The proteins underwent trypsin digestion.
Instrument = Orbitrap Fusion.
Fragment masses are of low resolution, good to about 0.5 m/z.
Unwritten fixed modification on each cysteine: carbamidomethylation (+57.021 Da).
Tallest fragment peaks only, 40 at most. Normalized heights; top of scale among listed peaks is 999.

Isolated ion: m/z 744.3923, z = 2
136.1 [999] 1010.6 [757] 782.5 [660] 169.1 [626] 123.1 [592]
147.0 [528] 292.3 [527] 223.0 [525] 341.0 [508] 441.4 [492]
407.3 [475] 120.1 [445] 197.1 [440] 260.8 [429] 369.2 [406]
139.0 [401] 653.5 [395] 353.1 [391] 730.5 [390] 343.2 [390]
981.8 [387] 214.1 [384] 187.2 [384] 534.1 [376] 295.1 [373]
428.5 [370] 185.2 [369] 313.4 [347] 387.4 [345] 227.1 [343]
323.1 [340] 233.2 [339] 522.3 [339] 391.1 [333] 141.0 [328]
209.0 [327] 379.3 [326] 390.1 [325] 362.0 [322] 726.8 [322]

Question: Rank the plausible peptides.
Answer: VSYQDLFIDFLK
ID confidence: almost certain

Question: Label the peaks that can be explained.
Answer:
mz,ion
120.1,imm. F
136.1,imm. Y
147.0,y1
169.1,b2-H2O
187.2,b2
407.3,y3
522.3,y4
782.5,y6
1010.6,y8

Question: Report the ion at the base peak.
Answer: That peak, m/z 136.1, is imm. Y: the immonium ion of tyrosine.

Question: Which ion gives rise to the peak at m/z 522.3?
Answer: At m/z 522.3 the ion is y4, which denotes the last 4 residues (DFLK), charge 1+.

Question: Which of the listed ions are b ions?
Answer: b2.